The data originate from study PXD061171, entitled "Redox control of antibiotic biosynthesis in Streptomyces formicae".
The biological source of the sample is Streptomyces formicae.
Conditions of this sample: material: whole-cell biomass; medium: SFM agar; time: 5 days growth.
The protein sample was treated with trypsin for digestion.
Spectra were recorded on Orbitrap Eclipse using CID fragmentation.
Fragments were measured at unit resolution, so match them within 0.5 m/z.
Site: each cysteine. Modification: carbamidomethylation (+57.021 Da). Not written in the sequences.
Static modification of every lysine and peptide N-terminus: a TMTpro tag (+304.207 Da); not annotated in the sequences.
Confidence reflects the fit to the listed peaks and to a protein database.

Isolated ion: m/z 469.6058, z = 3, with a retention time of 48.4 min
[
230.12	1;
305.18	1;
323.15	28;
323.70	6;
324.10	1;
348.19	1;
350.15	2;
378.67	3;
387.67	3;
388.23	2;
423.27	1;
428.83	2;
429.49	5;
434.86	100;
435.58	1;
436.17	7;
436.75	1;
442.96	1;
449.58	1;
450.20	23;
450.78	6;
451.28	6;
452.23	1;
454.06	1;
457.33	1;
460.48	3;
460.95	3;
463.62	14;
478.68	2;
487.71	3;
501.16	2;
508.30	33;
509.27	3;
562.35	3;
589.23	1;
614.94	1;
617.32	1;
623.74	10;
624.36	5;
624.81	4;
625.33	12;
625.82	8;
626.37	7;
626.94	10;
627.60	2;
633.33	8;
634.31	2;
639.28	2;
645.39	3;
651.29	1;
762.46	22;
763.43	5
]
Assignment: WAAEHGK
Confidence: 50%
Close rivals: AWAEHGK (30%)
More than one sequence is compatible with the scan.
Precursor neutral mass: 1405.796 Da
Interpreted peaks, assuming the first: 508.30 y(2); 323.15 y(3)++; 762.46 b(4); 463.62 precursor-H2O+++; 633.33 b(3); 763.43 b(4) M+1; 562.35 b(2); 509.27 y(2) M+1; 387.67 y(4)++; 645.39 y(3); 478.68 b(6)++; 634.31 b(3) M+1